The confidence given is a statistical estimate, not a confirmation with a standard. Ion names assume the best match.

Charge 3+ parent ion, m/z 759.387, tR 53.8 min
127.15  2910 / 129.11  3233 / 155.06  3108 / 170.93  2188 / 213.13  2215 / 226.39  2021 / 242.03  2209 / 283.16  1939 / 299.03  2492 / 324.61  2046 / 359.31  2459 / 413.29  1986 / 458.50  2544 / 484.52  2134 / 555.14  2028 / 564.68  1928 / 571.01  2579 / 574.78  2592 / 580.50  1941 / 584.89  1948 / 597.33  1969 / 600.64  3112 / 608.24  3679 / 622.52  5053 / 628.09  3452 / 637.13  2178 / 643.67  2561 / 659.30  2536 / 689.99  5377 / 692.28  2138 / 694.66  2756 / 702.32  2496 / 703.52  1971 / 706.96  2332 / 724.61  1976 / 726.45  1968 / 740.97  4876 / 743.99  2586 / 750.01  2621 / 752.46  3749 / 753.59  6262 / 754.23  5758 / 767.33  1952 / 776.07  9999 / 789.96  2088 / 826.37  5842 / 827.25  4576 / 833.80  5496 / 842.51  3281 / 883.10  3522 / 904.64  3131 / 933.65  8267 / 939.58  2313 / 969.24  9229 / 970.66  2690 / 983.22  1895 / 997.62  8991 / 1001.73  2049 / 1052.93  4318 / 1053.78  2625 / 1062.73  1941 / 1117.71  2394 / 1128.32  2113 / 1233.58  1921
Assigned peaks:
| m/z | ion |
|---|---|
| 127.15 | a2 |
| 155.06 | b2 |
| 283.16 | b3 |
| 359.31 | y3 |
| 580.50 | b13++ |
| 628.09 | y11++ |
| 692.28 | y13++ |
| 726.45 | b8 |
| 753.59 | prec-H2O+++ |
| 776.07 | y15++ |
| 826.37 | y16++ |
| 842.51 | y8 |
| 883.10 | y17++ |
| 933.65 | y18++ |
| 969.24 | y19++ |
| 970.66 | y9 |
| 997.62 | y20++ |
| 1117.71 | y10 |
Sequences that fit:
1) GPQGATLTPAGAHFQPAADELAR - 0.99
Modified residues: none
Molecular formula: C99H154N30O32
Calculated monoisotopic mass: 2275.1345 Da
Matched intensity: 39%
Bonds covered: 13 of 22
Taxon: Methylorubrum extorquens
Neutral mass: 2275.139 Da

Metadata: Biological source: Methylorubrum extorquens PA1. Conditions of this sample: strain: PA1; material: bacterial cells; setting: in planta (Arabidopsis thaliana phyllosphere). Enzyme: trypsin. Instrument: Orbitrap Fusion; fragmentation: HCD. Fragment m/z values are accurate only to about 0.5.